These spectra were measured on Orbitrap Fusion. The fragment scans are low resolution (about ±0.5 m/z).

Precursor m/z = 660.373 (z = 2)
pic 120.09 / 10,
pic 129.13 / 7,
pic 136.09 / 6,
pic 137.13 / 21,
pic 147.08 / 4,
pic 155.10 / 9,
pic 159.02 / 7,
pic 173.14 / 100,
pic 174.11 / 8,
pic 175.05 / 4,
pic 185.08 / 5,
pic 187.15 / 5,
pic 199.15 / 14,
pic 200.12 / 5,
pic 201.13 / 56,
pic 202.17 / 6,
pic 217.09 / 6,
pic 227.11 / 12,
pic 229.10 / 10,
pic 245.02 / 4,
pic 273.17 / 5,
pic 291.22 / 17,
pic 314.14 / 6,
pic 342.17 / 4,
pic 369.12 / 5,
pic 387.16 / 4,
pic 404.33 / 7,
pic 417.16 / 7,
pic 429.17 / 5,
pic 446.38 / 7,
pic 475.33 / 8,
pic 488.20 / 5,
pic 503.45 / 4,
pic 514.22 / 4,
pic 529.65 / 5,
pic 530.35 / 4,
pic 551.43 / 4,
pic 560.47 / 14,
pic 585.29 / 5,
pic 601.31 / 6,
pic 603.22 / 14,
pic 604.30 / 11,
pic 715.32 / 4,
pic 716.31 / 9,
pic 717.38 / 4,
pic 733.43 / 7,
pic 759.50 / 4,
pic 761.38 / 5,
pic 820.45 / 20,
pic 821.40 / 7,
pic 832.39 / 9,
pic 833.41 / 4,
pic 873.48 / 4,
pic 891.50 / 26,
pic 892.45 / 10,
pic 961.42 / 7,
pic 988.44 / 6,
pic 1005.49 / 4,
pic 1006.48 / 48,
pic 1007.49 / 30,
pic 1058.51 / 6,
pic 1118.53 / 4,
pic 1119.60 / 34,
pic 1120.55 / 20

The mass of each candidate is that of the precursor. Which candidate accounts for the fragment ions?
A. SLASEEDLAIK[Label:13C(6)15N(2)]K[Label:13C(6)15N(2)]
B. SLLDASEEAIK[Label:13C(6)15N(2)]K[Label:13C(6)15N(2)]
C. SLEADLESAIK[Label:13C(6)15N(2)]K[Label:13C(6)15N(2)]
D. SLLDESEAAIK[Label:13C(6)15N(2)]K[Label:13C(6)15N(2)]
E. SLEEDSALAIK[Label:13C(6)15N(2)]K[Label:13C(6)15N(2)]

SLLDASEEAIK[Label:13C(6)15N(2)]K[Label:13C(6)15N(2)], labeled B. Matched b and y ions stand at 11 for A, 17 for B, 7 for C, 13 for D and 7 for E.

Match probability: 99%
Fragment matches:
m/z 137.13: y1-H2O
m/z 155.10: y1
m/z 173.14: a2
m/z 201.13: b2
m/z 273.17: y2-H2O
m/z 291.22: y2
m/z 314.14: b3
m/z 404.33: y3
m/z 429.17: b4
m/z 446.38: y8++
m/z 475.33: y4
m/z 560.47: y10++
m/z 715.32: y6-H2O
m/z 716.31: b7
m/z 717.38: b7 iso1
m/z 733.43: y6
m/z 820.45: y7
m/z 821.40: y7 iso1
m/z 873.48: y8-H2O
m/z 891.50: y8
m/z 892.45: y8 iso1
m/z 988.44: y9-H2O
m/z 1006.48: y9
m/z 1007.49: y9 iso1
m/z 1119.60: y10
m/z 1120.55: y10 iso1